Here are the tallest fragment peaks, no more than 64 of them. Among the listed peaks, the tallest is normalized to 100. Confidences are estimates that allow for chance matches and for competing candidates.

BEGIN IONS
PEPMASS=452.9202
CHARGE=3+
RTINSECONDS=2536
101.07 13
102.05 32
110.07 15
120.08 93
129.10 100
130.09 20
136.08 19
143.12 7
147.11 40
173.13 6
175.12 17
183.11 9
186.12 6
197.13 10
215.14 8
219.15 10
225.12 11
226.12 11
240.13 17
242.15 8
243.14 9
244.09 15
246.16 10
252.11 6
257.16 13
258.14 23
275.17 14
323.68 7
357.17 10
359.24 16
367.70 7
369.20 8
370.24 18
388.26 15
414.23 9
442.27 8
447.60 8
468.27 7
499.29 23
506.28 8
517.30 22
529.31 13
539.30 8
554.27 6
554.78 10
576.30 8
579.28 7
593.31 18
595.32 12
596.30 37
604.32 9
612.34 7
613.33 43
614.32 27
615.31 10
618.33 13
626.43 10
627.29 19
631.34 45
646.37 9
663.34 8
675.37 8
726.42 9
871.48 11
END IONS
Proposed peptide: KQIENLNELQK
Confidence: very strong, 99%
Modifications: none
Elemental formula: C58H101N17O20
Backbone bonds with an ion: 9 of 10
What each peak is:
* 101.07 = Q immonium
* 102.05 = E immonium
* 120.08 = b2-H2O++
* 129.10 = y1-H2O
* 130.09 = y1-NH3
* 147.11 = y1
* 215.14 = internal IE-CO
* 225.12 = internal IE-H2O
* 240.13 = b2-NH3
* 242.15 = internal QI
* 243.14 = internal IE
* 244.09 = internal EN
* 257.16 = b2
* 258.14 = y2-NH3
* 275.17 = y2
* 357.17 = internal IEN
* 370.24 = b3
* 388.26 = y3
* 499.29 = b4
* 517.30 = y4
* 595.32 = b5-H2O
* 596.30 = b5-NH3
* 613.33 = b5
* 614.32 = y5-NH3
* 631.34 = y5
* 726.42 = b6

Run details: Enzyme: trypsin. Instrument: Orbitrap Exploris 480 (fragmentation by HCD).